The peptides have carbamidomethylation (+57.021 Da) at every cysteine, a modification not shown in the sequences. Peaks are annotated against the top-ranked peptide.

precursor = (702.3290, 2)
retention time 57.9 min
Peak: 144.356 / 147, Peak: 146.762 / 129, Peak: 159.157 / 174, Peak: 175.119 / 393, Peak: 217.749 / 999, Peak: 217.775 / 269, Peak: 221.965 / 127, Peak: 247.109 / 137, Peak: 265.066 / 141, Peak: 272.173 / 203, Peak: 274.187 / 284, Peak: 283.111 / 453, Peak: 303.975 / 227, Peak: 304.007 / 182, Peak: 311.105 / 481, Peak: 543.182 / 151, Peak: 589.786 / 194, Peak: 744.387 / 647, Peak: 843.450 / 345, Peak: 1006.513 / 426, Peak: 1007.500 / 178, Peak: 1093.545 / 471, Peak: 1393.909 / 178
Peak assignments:
* 175.119 = y1 +R
* 272.173 = y2 +P
* 744.387 = y6
* 843.450 = y7 +V
* 1006.513 = y8 +Y
* 1093.545 = y9 +S
* 311.105 = b2 +M[Oxidation]Y
* 247.109 = b2-CH4SO
* 543.182 = b4-H2O
* 283.111 = a2
Best hit: M[Oxidation]YSYVTEELPR
Match confidence: almost certain
Formula: C62H94N14O21S
Theoretical neutral mass: 1402.6439 Da
Mass error: -0.3 ppm
Share of listed intensity explained: 53%
Observed mass: 1402.643 Da
Stretches of unproven order: M1-Y2, T6-L9

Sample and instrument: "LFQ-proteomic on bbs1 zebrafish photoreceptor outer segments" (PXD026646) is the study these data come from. Sample species: Danio rerio. Sample details: material: photoreceptor outer segments (retina); genotype: bbs1 knockout; time: adult, 5 months; extract: sucrose gradient enriched outer segments. Digest: trypsin. Fragment spectra were generated by HCD and measured on Q Exactive HF.